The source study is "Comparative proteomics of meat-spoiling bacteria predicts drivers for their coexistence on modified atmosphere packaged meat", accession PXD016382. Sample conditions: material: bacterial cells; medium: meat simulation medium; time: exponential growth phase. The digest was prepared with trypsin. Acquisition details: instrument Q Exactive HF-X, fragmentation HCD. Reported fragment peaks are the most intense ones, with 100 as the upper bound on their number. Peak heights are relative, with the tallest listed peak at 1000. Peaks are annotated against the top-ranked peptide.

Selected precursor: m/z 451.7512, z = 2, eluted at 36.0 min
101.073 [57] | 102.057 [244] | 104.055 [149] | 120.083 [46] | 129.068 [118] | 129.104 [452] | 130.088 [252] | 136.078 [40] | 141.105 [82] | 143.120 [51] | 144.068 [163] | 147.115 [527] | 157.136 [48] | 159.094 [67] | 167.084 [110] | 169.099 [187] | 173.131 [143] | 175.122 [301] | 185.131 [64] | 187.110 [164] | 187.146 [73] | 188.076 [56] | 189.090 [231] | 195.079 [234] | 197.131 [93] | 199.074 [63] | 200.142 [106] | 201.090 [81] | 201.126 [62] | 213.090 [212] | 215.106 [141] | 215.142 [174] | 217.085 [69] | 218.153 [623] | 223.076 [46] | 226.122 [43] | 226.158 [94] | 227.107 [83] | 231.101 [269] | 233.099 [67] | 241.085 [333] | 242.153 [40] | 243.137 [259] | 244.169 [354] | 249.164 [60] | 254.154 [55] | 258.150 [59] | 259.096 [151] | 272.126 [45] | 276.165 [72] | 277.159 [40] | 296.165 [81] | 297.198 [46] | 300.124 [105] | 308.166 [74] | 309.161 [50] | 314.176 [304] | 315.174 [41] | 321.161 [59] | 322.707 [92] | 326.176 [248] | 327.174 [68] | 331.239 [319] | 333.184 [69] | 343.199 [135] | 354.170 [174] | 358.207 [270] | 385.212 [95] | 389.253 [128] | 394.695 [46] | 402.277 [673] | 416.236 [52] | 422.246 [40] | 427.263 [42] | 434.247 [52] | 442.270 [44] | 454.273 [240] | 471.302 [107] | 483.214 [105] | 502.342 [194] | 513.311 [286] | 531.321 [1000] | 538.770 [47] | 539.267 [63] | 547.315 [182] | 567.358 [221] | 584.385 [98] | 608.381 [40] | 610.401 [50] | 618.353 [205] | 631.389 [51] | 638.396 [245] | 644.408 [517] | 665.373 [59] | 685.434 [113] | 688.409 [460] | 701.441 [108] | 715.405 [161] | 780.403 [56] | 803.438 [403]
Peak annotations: 147.115: y1; 218.153: y2; 331.239: y3; 402.277: y4; 531.321: y5; 644.408: y6; 322.707: y6++; 259.096: b2; 129.104: y1-H2O; 130.088: y1-NH3; 200.142: y2-H2O; 201.126: y2-NH3; 513.311: y5-H2O; 241.085: b2-H2O; 354.170: b3-H2O; 483.214: b4-H2O; 102.057: a1; 231.101: a2; 296.165: IEA-H2O internal; 314.176: IEA internal; 385.212: EALA internal; 427.263: IEAL internal
Hits: {"EEIEALAK": 0.99}
Modified residues: none; Calculated monoisotopic mass: 901.4757 Da; Share of listed intensity explained: 42%; Cleavages seen: 6 of 7; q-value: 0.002; Precursor neutral mass: 901.488 Da